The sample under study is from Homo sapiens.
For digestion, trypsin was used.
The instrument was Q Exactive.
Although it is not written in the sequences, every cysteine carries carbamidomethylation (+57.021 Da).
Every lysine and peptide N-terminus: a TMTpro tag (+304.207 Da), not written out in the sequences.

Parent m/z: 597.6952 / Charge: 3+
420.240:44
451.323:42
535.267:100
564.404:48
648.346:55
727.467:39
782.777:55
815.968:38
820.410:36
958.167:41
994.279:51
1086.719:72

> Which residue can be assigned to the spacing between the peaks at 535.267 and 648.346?
Subtraction gives 113.079, which matches the residue mass of leucine or isoleucine (L/I) (113.084).

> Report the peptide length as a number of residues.
A total of 9 residues.

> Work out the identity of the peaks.
b1	420.240
y1	451.323
b2	535.267
y2	564.404
b3	648.346
y3	727.467

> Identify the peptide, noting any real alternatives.
DDIFRIYIK
P(correct): 0.99

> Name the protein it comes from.
Sequestosome-1 (SQSTM1, Q13501), residues 92 to 100.

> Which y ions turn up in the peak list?
y1, y2 and y3.